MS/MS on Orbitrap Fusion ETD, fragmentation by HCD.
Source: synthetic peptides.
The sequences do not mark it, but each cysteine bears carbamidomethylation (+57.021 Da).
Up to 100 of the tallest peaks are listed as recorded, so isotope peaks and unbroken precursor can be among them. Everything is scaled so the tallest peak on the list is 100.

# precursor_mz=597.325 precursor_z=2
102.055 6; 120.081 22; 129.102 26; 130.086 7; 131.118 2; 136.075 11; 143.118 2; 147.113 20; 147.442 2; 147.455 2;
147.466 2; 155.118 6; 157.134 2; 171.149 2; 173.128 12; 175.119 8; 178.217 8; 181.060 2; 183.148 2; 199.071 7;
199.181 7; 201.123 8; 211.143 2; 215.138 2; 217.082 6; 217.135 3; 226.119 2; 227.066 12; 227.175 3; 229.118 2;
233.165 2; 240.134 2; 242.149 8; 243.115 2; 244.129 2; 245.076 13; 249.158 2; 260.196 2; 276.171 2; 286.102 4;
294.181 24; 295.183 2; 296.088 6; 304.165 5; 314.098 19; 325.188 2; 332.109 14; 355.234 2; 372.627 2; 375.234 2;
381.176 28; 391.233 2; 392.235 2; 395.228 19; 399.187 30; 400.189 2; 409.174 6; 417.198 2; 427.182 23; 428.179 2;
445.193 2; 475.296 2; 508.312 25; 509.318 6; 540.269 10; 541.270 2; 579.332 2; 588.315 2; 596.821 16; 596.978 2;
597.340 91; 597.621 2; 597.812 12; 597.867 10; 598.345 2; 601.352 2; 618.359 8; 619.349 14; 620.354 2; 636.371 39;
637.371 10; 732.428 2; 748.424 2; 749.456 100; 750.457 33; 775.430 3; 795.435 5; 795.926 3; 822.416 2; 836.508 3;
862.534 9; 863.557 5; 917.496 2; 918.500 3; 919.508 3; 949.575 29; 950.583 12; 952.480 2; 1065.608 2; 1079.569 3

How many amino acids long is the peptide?
Number of residues: 10.

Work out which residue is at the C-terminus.
K (lysine).

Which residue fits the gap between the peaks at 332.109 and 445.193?
Observed 113.084, residue mass 113.084, matched to leucine or isoleucine (L/I).

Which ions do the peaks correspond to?
147.113  y1 +K
294.181  y2 +F
395.228  y3 +T
508.312  y4 +L
636.371  y5 +Q
749.456  y6 +L
375.234  y6++
862.534  y7 +I
949.575  y8 +S
245.076  b2 +ED
332.109  b3 +S
445.193  b4 +I
129.102  y1-H2O
130.086  y1-NH3
276.171  y2-H2O
618.359  y5-H2O
619.349  y5-NH3
732.428  y6-NH3
227.066  b2-H2O
314.098  b3-H2O
427.182  b4-H2O
540.269  b5-H2O
102.055  a1
217.082  a2
417.198  a4
588.315  precursor-H2O++
173.128  int. SI-CO
199.181  int. IL-CO
201.123  int. SI
215.138  int. LT
227.175  int. IL
242.149  int. LQ
355.234  int. ILQ
120.081  imm. F
295.183  y2 13C
428.179  b4-H2O 13C
509.318  y4 13C
541.270  b5-H2O 13C
620.354  y5-NH3 13C
637.371  y5 13C
750.457  y6 13C
950.583  y8 13C

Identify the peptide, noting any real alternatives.
#1 EDSILQLTFK, probability 99%